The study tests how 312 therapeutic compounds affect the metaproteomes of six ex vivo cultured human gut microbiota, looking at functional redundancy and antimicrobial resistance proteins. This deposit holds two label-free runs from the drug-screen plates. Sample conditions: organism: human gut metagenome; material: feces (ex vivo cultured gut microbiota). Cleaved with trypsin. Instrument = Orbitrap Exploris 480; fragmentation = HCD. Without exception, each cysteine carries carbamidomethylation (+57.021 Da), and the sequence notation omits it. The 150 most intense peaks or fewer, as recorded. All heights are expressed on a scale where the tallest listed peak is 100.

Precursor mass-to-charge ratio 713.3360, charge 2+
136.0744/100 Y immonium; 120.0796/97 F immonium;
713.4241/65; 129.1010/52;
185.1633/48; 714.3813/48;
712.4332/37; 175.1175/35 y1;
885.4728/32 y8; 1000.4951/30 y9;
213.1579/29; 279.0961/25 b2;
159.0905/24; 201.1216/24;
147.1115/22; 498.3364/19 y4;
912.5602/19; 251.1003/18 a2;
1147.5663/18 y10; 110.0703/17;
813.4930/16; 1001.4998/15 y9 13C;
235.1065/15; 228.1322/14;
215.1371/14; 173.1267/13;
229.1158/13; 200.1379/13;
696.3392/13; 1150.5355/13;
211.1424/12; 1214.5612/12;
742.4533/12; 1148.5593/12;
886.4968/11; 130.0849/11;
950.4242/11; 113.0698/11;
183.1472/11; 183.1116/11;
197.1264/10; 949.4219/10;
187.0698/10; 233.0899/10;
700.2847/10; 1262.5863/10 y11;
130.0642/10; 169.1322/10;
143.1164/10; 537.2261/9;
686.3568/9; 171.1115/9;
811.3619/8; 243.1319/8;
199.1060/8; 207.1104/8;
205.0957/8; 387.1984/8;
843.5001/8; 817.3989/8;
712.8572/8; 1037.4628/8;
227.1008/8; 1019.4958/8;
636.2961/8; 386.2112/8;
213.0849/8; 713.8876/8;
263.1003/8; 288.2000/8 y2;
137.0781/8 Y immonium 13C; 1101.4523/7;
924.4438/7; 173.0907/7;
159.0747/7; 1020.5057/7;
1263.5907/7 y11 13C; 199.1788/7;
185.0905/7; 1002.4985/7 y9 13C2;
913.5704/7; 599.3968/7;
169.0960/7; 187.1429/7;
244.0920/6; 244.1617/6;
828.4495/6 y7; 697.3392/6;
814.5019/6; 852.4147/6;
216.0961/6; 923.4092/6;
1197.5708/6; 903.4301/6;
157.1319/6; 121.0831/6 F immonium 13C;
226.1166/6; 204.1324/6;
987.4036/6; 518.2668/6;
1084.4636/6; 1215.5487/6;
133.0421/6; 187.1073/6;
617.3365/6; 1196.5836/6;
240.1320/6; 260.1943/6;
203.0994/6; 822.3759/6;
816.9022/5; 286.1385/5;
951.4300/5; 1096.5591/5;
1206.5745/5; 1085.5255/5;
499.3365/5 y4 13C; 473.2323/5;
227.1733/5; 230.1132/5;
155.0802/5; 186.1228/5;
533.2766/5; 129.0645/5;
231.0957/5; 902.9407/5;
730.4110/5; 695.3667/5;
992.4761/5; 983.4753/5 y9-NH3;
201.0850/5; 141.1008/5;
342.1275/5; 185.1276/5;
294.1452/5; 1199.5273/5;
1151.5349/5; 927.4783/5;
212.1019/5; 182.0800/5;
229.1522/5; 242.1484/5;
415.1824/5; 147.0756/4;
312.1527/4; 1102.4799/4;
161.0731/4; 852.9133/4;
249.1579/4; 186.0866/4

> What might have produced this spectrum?
YDFDGDNTPIIR (confidence 99%)

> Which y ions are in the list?
y1, y2, y4, y7, y8, y9, y10 and y11.

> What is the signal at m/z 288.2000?
The ion y2 gives the peak at m/z 288.2000; it corresponds to the last 2 residues (IR), charge 1+.

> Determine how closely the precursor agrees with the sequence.
Theoretical m/z = 713.3359, thus error = +0.2 ppm.